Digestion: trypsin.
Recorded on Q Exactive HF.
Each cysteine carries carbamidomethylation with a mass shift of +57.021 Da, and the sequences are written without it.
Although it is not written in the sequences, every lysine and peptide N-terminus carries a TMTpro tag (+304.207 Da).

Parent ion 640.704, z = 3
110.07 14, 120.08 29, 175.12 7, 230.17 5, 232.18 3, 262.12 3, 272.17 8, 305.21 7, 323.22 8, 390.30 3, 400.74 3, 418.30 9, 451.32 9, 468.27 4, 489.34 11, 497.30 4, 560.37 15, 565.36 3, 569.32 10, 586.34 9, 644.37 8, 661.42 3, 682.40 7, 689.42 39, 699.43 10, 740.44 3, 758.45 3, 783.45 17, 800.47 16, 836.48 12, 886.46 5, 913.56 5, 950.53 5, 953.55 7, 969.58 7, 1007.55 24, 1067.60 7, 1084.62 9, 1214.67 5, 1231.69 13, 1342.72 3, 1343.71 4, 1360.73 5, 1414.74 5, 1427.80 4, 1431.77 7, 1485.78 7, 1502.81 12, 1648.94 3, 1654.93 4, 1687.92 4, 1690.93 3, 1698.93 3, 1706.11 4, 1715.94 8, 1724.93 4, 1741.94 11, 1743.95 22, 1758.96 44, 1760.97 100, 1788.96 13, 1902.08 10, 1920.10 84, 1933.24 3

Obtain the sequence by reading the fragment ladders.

The precursor has m/z 640.704 and charge 3+, which gives a neutral mass of 1919.090 Da.

y ladder from the C-terminus, baseline water + proton = 19.018:
y1 175.12: +156.10 = R
y2 272.17: +97.05 = P
y? 586.34: +314.17 = a gap (residues unknown)
y? 699.43: +113.09 = L/I
y? 800.47: +101.04 = T
y? 913.56: +113.09 = L/I
y? 1084.62: +171.06 = a mass that would fit G + N
y? 1231.69: +147.07 = F
y? 1360.73: +129.04 = E
y? 1431.77: +71.04 = A
y? 1502.81: +71.04 = A
What remains between the final y ion and the whole peptide (MH+)? 417.29 = L/I with the terminal +304.21

Start at 1.007 (a proton) and follow the b series from the N-terminus:
b1 418.30: +417.29 = L/I with the terminal +304.21
b2 489.34: +71.04 = A
b3 560.37: +71.03 = A
b4 689.42: +129.05 = E
b5 836.48: +147.06 = F
b6 950.53: +114.05 = N
b7 1007.55: +57.02 = G
b? 1648.94: +641.39 = a gap (residues unknown)
Between the last b ion and the whole peptide (MH+ - H2O): 253.15 = a mass that would fit P + R

Result: LAAEFNGLTL[gap 314.17]PR, incomplete where a mass is shown. I and L are not distinguished.

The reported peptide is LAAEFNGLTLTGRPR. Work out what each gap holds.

314.17: TGR, 314.170 by calculation
The whole peptide comes to 1919.091 Da, against 1919.090 measured.

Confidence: confident
Interpreted peaks: p+ at 1920.10, b_4+ at 689.42, imm F at 120.08, b_7+ at 1007.55, y_7-NH3+ at 783.45, y_7+ at 800.47, b_3+ at 560.37, y_11+ at 1231.69, b_5+ at 836.48, y_14+ at 1502.81, b_2+ at 489.34, y_6+ at 699.43, y_5-NH3+ at 569.32, y_5+ at 586.34, b_1+ at 418.30, y_10+ at 1084.62, y_2+ at 272.17, y_10-NH3+ at 1067.60, y_6-NH3+ at 682.40, y_9-NH3+ at 953.55, y_14-NH3+ at 1485.78, y_1+ at 175.12, cleaved tag at 305.21, y_13+ at 1431.77, y_11-NH3+ at 1214.67, y_13-NH3+ at 1414.74, y_8+ at 913.56, y_12+ at 1360.73, b_6+ at 950.53, y_4-NH3+ at 468.27, y_12-NH3+ at 1343.71, b_13+ at 1648.94, internal FN at 262.12, y_7++ at 400.74, a_4+ at 661.42, y_12-H2O+ at 1342.72, a_1+ at 390.30